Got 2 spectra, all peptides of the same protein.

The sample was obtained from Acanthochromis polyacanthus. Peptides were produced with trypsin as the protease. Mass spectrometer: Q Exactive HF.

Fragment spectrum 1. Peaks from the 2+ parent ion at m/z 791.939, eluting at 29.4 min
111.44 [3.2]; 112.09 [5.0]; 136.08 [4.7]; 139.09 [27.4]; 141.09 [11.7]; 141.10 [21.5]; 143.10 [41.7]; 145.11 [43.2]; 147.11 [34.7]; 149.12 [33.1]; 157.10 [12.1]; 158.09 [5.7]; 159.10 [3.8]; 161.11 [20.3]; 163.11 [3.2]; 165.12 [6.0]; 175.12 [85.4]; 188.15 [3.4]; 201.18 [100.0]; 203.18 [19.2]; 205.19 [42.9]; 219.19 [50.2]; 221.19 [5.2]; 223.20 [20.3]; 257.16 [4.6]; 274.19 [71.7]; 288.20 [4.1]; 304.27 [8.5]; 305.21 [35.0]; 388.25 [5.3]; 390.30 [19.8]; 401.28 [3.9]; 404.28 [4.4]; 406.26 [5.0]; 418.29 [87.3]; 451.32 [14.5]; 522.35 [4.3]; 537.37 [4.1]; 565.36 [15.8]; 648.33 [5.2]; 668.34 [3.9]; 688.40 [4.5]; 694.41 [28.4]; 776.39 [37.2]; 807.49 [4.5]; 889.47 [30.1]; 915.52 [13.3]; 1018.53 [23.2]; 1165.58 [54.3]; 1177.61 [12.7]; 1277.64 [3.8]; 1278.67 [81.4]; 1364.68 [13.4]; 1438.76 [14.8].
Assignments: y1 = 175.12, y2 = 274.19, y6 = 648.33, y8 = 776.39, y9 = 889.47, y10 = 1018.53, y11 = 1165.58, b1 = 418.29, b2 = 565.36, b3 = 694.41, b4 = 807.49, y1-NH3 = 158.09, y2-NH3 = 257.16, a1 = 390.30, a2 = 537.37, immonium R-NH3 = 112.09, intact tag = 305.21
Possible identities:
- (+304.21)-LFEIGAGTSEVR (high, 99%)

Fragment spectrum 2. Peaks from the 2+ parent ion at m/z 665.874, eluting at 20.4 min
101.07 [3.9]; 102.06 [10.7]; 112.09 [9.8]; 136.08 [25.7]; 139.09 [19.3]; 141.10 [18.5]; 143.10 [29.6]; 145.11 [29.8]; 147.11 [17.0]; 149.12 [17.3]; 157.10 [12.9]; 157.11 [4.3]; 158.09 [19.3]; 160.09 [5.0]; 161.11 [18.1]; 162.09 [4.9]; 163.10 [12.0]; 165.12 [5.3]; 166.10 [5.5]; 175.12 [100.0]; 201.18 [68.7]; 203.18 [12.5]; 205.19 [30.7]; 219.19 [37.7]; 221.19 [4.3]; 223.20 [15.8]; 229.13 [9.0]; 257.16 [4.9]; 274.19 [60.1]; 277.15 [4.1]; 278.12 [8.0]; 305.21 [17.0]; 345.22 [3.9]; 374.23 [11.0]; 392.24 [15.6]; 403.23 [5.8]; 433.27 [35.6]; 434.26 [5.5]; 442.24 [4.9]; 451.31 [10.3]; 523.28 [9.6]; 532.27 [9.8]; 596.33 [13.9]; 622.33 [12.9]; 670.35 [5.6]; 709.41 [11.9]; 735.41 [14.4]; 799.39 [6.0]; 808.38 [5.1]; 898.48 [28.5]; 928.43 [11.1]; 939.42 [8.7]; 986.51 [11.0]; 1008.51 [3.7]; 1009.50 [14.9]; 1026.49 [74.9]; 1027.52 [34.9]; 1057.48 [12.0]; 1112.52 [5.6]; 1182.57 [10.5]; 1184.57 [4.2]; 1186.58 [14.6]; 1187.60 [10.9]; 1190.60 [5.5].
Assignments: y1 = 175.12, y3 = 345.22, y5 = 622.33, y6 = 735.41, y7 = 898.48, b1 = 433.27, b2 = 596.33, b3 = 709.41, b5 = 986.51, y1-NH3 = 158.09, y2-NH3 = 229.13, y4-NH3 = 442.24, immonium Q = 101.07, immonium R-NH3 = 112.09, immonium Y = 136.08, intact tag = 305.21
Possible identities:
- (+304.21)-QYLYNVAR (high, 99%)
Probable second peptide in the scan: (+304.21)-SMFEEEVR/2 at m/z 665.83, with y2 = 274.19, y3 = 403.23, b2 = 523.28, y4 = 532.27, b3 = 670.35, b4 = 799.39, y6 = 808.38, b5 = 928.43, y7 = 939.42, b6 = 1057.48

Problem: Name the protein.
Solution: Isovaleryl-CoA dehydrogenase, mitochondrial (A0A3Q1G4K4).

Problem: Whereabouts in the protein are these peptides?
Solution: QYLYNVAR (332-339), LFEIGAGTSEVR (393-404).

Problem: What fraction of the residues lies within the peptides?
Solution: 5% (20 of 417 residues).